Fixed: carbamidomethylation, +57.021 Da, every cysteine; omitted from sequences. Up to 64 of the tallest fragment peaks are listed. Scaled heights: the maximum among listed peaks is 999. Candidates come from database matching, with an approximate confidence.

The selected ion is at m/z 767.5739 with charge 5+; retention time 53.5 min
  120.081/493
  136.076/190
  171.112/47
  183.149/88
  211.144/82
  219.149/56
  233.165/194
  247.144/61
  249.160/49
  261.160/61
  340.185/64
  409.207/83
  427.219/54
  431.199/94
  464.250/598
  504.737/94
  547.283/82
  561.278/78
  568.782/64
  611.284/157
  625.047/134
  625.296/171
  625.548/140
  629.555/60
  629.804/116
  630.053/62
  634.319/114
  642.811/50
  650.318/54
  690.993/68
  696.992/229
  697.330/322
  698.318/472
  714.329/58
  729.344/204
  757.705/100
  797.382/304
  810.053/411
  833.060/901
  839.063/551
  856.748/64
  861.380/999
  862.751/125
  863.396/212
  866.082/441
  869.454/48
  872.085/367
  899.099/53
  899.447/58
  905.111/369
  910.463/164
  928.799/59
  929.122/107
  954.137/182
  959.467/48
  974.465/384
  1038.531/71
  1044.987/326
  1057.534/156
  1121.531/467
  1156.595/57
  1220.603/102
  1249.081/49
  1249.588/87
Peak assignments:
120.081	Imm-F
136.076	Imm-Y
183.149	int. PL-CO
211.144	int. PL
219.149	int. VF-CO
233.165	int. FL-CO
247.144	int. VF
261.160	int. FL
340.185	int. PLE
427.219	int. PLES
431.199	b7++
464.250	y4
504.737	b8++
547.283	y5-CH4SO
561.278	b9++
611.284	y5
634.319	y6-CH4SO
642.811	b10++
696.992	b17+++
697.330	b17+++ 13C
698.318	y6
714.329	b6
729.344	b18+++
797.382	y7-CH4SO
810.053	b20+++
839.063	b21+++
861.380	y7
872.085	b22+++
905.111	b23+++
910.463	y8-CH4SO
954.137	b24+++
959.467	y17++
974.465	y8
1044.987	b17++
1057.534	y9-CH4SO
1156.595	y10-CH4SO
1220.603	y10
1249.081	b21-H2O++
1249.588	b21-NH3++
Proposed peptide: DAARYHFFLYKHTHEGDPLESVVFIYSM(ox)PGYK
Probability: 99%
Modifications: oxidation on M28 | Molecular formula: C180H253N43O49S | Calculated mass: 3832.8348 Da | Error: -0.4 ppm | Backbone bonds with an ion: 17 of 31 | Source protein: Twinfilin-2 (TWF2, Q6IBS0) | Residues: 232-263 | Species: Homo sapiens | Observed mass: 3832.833 Da | Order taken from the database: D1-H6, K11-E15, G16-D17, L19-E20, P29-K32

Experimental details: Sample species: Homo sapiens. Digest: trypsin. Ions fragmented via HCD.